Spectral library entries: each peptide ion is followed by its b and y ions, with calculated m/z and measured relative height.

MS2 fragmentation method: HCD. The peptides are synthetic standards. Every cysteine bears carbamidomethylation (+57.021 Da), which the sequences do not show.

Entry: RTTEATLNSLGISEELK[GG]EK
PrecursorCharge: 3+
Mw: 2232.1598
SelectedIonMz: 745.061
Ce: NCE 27
mz_values: [147.113, 276.155, 330.669, 387.211, 444.233, 487.749, 488.246, 488.751, 518.293, 544.291, 545.293, 559.283, 572.801, 573.804, 629.344, 630.346, 631.377, 660.331, 672.859, 673.862, 730.883, 760.420, 773.415, 887.458, 889.463, 974.490, 976.495, 979.513, 1087.574, 1089.579, 1144.596, 1146.600, 1257.680, 1259.684, 1346.716, 1460.759]
intensity_values: [4, 7, 3, 4, 7, 37, 17, 7, 16, 4, 5, 9, 18, 8, 4, 6, 14, 24, 4, 2, 2, 20, 29, 25, 25, 38, 100, 2, 20, 20, 51, 83, 8, 9, 5, 2]
ion: ["y1", "y2", "b6 2+", "b7 2+", "b8 2+", "b9 2+", "b4", "y7 2+", "y3", "b10 2+", "y8 2+", "b5", "b11 2+", "y9 2+", "b12 2+", "y10 2+", "y4", "b6", "b13 2+", "y11 2+", "y12 2+", "y5", "b7", "b8", "y6", "b9", "y7", "b17 2+", "b10", "y8", "b11", "y9", "b12", "y10", "y11", "y12"]

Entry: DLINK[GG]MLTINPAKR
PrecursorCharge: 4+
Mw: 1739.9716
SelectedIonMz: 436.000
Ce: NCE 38
mz_values: [175.119, 229.118, 236.156, 293.177, 303.214, 342.202, 349.719, 374.251, 400.243, 456.785, 471.304, 522.305, 585.347, 643.374, 698.431, 799.478, 829.424, 912.562, 1043.603]
intensity_values: [32, 31, 18, 10, 11, 6, 6, 13, 12, 6, 100, 3, 85, 2, 32, 31, 2, 11, 9]
ion: ["y1", "b2", "y4 2+", "y5 2+", "y2", "b3", "y6 2+", "y3", "y7 2+", "y8 2+", "y4", "y9 2+", "y5", "y10 2+", "y6", "y7", "b6", "y8", "y9"]

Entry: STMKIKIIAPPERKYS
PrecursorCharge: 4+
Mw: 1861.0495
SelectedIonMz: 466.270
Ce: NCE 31
mz_values: [106.050, 189.087, 269.113, 277.158, 390.206, 391.892, 401.746, 434.591, 438.732, 448.222, 458.288, 474.251, 493.807, 514.984, 530.793, 553.309, 558.664, 561.307, 586.343, 587.335, 592.346, 651.382, 682.352, 689.401, 707.924, 771.972, 779.405, 802.486, 876.457, 947.495]
intensity_values: [5, 13, 2, 3, 6, 1, 5, 2, 100, 4, 2, 30, 1, 5, 12, 2, 19, 9, 2, 6, 7, 3, 2, 3, 3, 2, 18, 1, 14, 4]
ion: ["y1", "b2", "y2", "y4 2+", "y6 2+", "y10 3+", "b7 2+", "y11 3+", "y7 2+", "b4", "b8 2+", "y8 2+", "b9 2+", "y13 3+", "y9 2+", "y4", "y14 3+", "b5", "b15 3+", "y10 2+", "y15 3+", "y11 2+", "y5", "b6", "y12 2+", "y13 2+", "y6", "b7", "y7", "y8"]

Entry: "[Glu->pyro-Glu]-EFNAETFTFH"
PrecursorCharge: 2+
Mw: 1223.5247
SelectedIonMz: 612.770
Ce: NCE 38
mz_values: [156.077, 259.108, 303.145, 373.151, 404.193, 444.188, 551.261, 652.309, 781.352]
intensity_values: [100, 25, 36, 90, 17, 14, 9, 13, 4]
ion: ["y1", "b2", "y2", "b3", "y3", "b4", "y4", "y5", "y6"]

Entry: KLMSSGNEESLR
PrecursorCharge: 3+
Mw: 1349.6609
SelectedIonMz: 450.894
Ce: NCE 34
mz_values: [175.119, 188.121, 242.186, 288.203, 373.227, 375.235, 460.259, 504.278, 547.291, 604.312, 633.320, 718.355, 747.363, 804.385, 847.398]
intensity_values: [47, 2, 6, 22, 17, 100, 6, 45, 5, 11, 19, 9, 3, 2, 3]
ion: ["y1", "y3 2+", "b2", "y2", "b3", "y3", "b4", "y4", "b5", "b6", "y5", "b7", "y6", "y7", "b8"]

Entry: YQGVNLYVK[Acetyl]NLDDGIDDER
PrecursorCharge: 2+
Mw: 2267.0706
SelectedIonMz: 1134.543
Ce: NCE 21
mz_values: [175.119, 292.129, 304.162, 349.151, 419.188, 448.219, 534.215, 562.262, 675.346, 704.321, 819.348, 838.409, 934.375, 937.478, 988.982, 1047.459, 1107.583, 1161.502, 1221.626, 1331.607, 1334.710, 1430.676, 1449.737, 1564.764, 1593.739, 1706.823, 1734.870, 1820.866]
intensity_values: [7, 20, 18, 8, 15, 23, 28, 9, 33, 37, 26, 27, 45, 30, 36, 22, 22, 68, 14, 100, 19, 68, 7, 6, 58, 11, 6, 31]
ion: ["y1", "b2", "y2", "b3", "y3", "b4", "y4", "b5", "b6", "y6", "y7", "b7", "y8", "b8", "y17 2+", "y9", "b9", "y10", "b10", "y11", "b11", "y12", "b12", "b13", "y13", "y14", "b15", "y15"]

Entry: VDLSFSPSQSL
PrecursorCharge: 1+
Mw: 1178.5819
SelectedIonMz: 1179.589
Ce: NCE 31
mz_values: [132.102, 215.103, 219.134, 328.187, 347.193, 415.219, 434.225, 531.277, 562.287, 618.309, 649.319, 961.463]
intensity_values: [3, 4, 3, 3, 11, 4, 6, 100, 2, 26, 5, 2]
ion: ["y1", "b2", "y2", "b3", "y3", "b4", "y4", "y5", "b5", "y6", "b6", "b9"]

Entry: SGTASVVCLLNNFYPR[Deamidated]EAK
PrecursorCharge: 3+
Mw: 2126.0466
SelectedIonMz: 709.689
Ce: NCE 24
mz_values: [145.061, 147.113, 218.150, 246.108, 317.146, 404.178, 503.246, 570.278, 601.330, 602.314, 626.820, 683.362, 763.377, 764.394, 812.911, 862.445, 905.961, 911.462, 941.480, 992.004, 1020.515, 1139.548]
intensity_values: [4, 2, 5, 20, 6, 7, 7, 3, 6, 2, 6, 5, 27, 16, 69, 35, 100, 2, 75, 11, 2, 5]
ion: ["b2", "y1", "y2", "b3", "b4", "b5", "b6", "y9 2+", "y5", "b7", "y10 2+", "y11 2+", "y12 2+", "y6", "y13 2+", "y14 2+", "y15 2+", "y7", "y16 2+", "y17 2+", "y18 2+", "y9"]

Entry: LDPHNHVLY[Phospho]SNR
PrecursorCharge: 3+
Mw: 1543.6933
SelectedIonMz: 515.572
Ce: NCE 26
mz_values: [175.119, 229.118, 376.194, 407.204, 416.192, 463.746, 541.743, 610.272, 619.224, 658.798, 714.332, 716.312, 732.308, 968.435, 1082.478]
intensity_values: [3, 23, 2, 6, 3, 3, 6, 18, 15, 100, 3, 9, 20, 3, 3]
ion: ["y1", "b2", "y3", "b7 2+", "y6 2+", "b8 2+", "y8 2+", "y9 2+", "y4", "y10 2+", "b6", "y11 2+", "y5", "y7", "y8"]

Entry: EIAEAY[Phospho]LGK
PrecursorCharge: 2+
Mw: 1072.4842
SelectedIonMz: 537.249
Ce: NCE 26
mz_values: [147.113, 204.134, 243.134, 314.171, 317.218, 416.186, 472.728, 560.248, 631.285, 760.328, 831.365]
intensity_values: [84, 8, 12, 7, 100, 27, 20, 29, 61, 28, 78]
ion: ["y1", "y2", "b2", "b3", "y3", "y7 2+", "y8 2+", "y4", "y5", "y6", "y7"]

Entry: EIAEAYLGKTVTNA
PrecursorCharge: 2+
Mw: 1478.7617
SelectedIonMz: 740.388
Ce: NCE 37
mz_values: [204.098, 243.134, 305.146, 314.171, 404.214, 443.214, 514.251, 633.357, 677.314, 690.378, 803.462, 966.525]
intensity_values: [36, 100, 25, 49, 10, 28, 19, 19, 16, 54, 28, 14]
ion: ["y2", "b2", "y3", "b3", "y4", "b4", "b5", "y6", "b6", "y7", "y8", "y9"]